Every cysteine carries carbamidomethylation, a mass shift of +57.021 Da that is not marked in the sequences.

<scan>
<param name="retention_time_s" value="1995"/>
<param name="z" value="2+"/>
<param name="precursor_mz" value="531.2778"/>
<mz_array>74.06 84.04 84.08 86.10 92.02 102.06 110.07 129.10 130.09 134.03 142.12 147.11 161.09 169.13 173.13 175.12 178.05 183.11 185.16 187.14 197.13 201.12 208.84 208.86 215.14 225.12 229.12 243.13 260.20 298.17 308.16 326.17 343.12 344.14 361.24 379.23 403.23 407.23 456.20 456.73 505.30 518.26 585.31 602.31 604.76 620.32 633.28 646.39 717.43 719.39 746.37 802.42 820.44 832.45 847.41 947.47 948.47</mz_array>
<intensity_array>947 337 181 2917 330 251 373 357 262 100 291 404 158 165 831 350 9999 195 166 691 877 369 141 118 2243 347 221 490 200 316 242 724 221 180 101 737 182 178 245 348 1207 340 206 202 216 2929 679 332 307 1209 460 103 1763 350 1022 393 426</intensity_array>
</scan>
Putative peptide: LTTLDDVER (99%)
Modified residues: none; Molecular formula: C44H76N12O18; Calculated mass: 1060.5401 Da; Share of listed intensity explained: 31%; Bond coverage: 7 of 8; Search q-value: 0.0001; Protein match: Phenylalanine--tRNA ligase beta subunit (pheT, A0A9R0UB49); Protein positions: 321-329; Organism: Amycolatopsis mediterranei; Observed mass: 1060.541 Da; Stretches of unproven order: V7-E8
Peaks accounted for: 86.10 is immonium L/I, 215.14 is b2, 847.41 is y7, 74.06 is immonium T, 197.13 is b2-H2O, 187.14 is a2, 633.28 is y5, 746.37 is y6, 948.47 is y8, 175.12 is y1, 518.26 is y4, 84.04 is immonium E-H2O, 298.17 is b3-H2O, 102.06 is immonium E, 403.23 is y3, 344.14 is internal LDD
Looks chimeric with: ELTVDGSTIK/2 at m/z 531.79, with 147.11 is y1, 243.13 is b2, 260.20 is y2, 361.24 is y3, 505.30 is y5, 620.32 is y6, 719.39 is y7, 820.44 is y8

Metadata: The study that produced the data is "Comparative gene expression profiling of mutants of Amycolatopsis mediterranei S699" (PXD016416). Organism: Amycolatopsis mediterranei S699. Sample details: material: cells. Enzymatic digestion was performed using trypsin. Data acquired on Q Exactive.